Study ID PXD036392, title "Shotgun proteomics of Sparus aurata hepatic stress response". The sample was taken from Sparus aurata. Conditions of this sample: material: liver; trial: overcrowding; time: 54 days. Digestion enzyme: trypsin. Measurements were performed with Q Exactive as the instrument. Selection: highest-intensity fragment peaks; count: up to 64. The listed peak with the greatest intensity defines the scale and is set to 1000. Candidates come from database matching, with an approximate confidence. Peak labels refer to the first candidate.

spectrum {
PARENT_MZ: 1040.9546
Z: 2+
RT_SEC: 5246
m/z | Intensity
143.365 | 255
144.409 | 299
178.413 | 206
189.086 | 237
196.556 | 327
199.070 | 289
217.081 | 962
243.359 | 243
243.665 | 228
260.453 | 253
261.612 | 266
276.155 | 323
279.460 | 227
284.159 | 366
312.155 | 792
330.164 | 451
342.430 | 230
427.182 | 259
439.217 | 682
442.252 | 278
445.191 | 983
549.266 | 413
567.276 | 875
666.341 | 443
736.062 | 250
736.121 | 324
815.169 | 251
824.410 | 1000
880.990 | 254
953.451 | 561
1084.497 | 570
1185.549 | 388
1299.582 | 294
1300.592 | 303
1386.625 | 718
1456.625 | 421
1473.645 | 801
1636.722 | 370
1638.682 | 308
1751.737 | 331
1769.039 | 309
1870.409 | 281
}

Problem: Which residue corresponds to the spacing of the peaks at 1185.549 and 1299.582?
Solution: Subtraction gives 114.033, which matches the residue mass of asparagine (N) (114.043).

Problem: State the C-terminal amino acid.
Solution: That is lysine (K).

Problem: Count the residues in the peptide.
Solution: Length: 18 residues.

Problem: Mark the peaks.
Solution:
276.155 y(2)
439.217 y(3)
567.276 y(4)
666.341 y(5)
824.410 y(7)
953.451 y(8)
1084.497 y(9)
1185.549 y(10)
1299.582 y(11)
1386.625 y(12)
1473.645 y(13)
1636.722 y(14)
1751.737 y(15)
217.081 b(2)
330.164 b(3)
445.191 b(4)
549.266 y(4)-18
1456.625 y(13)-17
199.070 b(2)-18
312.155 b(3)-18
427.182 b(4)-18
189.086 a(2)
1300.592 y(11) 13C

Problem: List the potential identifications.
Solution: DTLDYSSNTMESAVQYEK
P(correct): 99%

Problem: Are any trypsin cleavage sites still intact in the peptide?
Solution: There are none.

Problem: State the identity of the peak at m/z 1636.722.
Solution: The peak at m/z 1636.722 is assigned to y(14), which represents the last 14 residues (YSSNTMESAVQYEK), charge 1+.

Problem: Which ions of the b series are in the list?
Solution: b2, b3 and b4.